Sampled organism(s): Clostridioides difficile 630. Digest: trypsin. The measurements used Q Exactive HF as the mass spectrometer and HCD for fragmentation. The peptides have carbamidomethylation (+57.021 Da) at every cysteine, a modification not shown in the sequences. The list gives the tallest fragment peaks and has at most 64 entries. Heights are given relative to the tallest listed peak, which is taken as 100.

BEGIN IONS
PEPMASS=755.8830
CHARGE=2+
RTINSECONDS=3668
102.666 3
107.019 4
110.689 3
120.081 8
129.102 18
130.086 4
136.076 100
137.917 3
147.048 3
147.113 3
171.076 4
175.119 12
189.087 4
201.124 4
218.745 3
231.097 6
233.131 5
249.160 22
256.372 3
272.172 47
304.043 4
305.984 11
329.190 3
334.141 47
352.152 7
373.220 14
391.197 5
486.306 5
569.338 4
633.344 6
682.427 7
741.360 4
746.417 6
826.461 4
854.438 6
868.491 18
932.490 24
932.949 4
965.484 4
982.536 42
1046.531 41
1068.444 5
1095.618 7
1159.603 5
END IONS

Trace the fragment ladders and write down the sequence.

The neutral mass is 1509.751 Da for the 2+ precursor at m/z 755.8830.

y ladder, starting at 19.018 for water plus a proton, read from the C-terminus:
y1 175.119: +156.101 = R
y2 272.172: +97.053 = P
y3 373.220: +101.048 = T
y4 486.306: +113.086 = L/I
y5 633.344: +147.038 = M(+15.99)
y6 746.417: +113.073 = L/I
y 932.490: +186.073 = perhaps W, or A + D, or E + G (order unknown)
y 1046.531: +114.041 = N
y 1159.603: +113.072 = L/I
Whole peptide (MH+) minus the last y ion: 351.16 = an unassigned stretch

Reading from the N-terminal end, the b series starts at a proton (1.007):
b2 189.087: +188.080 = perhaps G + M, or S + T (order unknown)
b3 352.152: +163.065 = Y

From these steps alone: [188.080 Da]YLN[186.073 Da]LM[Oxidation]LTPR. L = Leu or Ile.

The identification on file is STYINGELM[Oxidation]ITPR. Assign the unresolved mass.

The gap of 188.080 is ST, calculated 188.080.
The gap of 186.073 is GE, calculated 186.064.
The whole peptide comes to 1509.750 Da, against 1509.751 measured.

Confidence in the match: secure, 99%
Fragment assignments: Imm-Y (136.076) | b2-H2O+ (171.076) | y1+ (175.119) | b2+ (189.087) | y2+ (272.172) | b3-H2O+ (334.141) | b3+ (352.152) | y3+ (373.220) | int(YIN) (391.197) | y4+ (486.306) | y5-CH4SO+ (569.338) | y5+ (633.344) | y6-CH4SO+ (682.427) | y6+ (746.417) | y8-CH4SO+ (868.491) | y8+ (932.490) | y9-CH4SO+ (982.536) | y9+ (1046.531) | y10-CH4SO+ (1095.618) | y10+ (1159.603)